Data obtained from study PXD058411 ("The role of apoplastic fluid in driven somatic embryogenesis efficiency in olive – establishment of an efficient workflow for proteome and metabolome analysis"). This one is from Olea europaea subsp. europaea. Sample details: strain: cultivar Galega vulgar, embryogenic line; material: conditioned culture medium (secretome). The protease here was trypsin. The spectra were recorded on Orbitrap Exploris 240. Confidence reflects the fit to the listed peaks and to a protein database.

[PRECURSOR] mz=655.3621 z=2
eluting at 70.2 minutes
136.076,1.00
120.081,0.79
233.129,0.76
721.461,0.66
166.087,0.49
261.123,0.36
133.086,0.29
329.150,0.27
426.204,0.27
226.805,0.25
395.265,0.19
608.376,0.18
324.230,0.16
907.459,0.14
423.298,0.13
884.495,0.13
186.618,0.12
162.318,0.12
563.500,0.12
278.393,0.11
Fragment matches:
  136.076 imm Y
  120.081 imm F
  233.129 int YP-CO
  721.461 b7
  166.087 y1
  261.123 int YP
  329.150 y2
  426.204 y3
  395.265 b4
  608.376 b6
  324.230 int PLL
  423.298 int PLLV
Best hit: APLLVNIYPYF
Chance of being right: 99%
Formula: C67H96N12O15; Precursor error: -1.7 ppm; Share of listed intensity explained: 80%; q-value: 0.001; Observed mass: 1308.710 Da; Cleavage: one end was not made by the enzyme